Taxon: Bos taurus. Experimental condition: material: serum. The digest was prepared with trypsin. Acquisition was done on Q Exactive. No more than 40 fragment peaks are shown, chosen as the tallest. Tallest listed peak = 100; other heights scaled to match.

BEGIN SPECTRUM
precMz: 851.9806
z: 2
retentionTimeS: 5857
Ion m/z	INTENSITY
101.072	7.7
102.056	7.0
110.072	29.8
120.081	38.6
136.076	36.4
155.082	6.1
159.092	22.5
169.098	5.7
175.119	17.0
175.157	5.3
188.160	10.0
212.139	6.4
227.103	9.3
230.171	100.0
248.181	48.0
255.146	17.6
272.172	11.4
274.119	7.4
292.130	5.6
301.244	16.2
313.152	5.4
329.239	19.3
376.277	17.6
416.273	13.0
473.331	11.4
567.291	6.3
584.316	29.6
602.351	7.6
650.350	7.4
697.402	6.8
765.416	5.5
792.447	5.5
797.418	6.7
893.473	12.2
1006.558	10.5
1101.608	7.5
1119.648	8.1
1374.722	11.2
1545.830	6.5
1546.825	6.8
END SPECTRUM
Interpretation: (tmt)-VSWYQLIPGSAPR - secure
Mods: a TMT 6/10/11-plex tag on the N-terminus
Elemental formula: C77[13C]4H124N19[15N]O20
Mass error: +3.6 ppm
Share of listed intensity explained: 65%
Cleavages seen: 9 of 12
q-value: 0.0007
Termini: one end was not made by the enzyme
Stretches of unproven order: P8-A11
What each peak is: immonium Q at 101.072 | immonium Y at 136.076 | PG internal at 155.082 | immonium W at 159.092 | AP internal at 169.098 | y1 at 175.119 | cleaved tag at 230.171 | y2-NH3 at 255.146 | y2 at 272.172 | SW internal at 274.119 | YQ internal at 292.130 | a1 at 301.244 | PGSA internal at 313.152 | b1 at 329.239 | b2 at 416.273 | y6-NH3 at 567.291 | y6 at 584.316 | b3 at 602.351 | y7 at 697.402 | b4 at 765.416 | b5 at 893.473 | b6 at 1006.558 | y10 at 1101.608 | b7 at 1119.648 | y12 at 1374.722